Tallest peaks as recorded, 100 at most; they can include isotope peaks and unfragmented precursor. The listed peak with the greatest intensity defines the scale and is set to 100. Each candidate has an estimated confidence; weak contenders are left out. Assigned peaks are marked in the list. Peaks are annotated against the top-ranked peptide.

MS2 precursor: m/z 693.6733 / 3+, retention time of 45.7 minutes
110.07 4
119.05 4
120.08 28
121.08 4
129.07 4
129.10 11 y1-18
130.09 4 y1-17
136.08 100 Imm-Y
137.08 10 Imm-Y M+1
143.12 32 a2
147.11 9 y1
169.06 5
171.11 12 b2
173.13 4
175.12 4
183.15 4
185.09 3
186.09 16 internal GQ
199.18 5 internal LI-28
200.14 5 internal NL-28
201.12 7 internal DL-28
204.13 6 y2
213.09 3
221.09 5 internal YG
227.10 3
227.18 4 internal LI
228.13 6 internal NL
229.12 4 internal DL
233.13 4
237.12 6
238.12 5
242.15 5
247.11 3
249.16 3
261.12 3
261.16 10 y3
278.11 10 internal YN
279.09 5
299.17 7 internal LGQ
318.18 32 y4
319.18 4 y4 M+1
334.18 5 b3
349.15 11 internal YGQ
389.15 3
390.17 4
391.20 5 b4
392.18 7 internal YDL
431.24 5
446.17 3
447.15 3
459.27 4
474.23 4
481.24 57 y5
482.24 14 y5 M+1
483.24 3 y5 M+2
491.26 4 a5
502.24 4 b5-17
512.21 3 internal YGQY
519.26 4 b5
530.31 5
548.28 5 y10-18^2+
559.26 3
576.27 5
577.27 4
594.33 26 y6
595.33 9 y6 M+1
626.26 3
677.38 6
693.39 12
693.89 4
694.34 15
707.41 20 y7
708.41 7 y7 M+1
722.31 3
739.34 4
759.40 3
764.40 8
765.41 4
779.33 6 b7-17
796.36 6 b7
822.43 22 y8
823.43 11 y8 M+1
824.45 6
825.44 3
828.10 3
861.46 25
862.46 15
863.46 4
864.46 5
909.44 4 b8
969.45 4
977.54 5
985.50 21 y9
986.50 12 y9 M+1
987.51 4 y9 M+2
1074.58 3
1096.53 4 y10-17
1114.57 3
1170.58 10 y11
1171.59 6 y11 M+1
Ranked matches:
1) GLYGQYNLGQYDLIYGGGK (0.99)
Mods: none | Chemical formula: C96H139N23O29 | Calculated mass: 2078.0109 Da | Intensity explained: 67% | Backbone bonds with an ion: 15 of 18 | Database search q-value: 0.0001

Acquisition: The proteins had been digested by trypsin. Acquisition details: instrument Orbitrap Exploris 480, fragmentation HCD.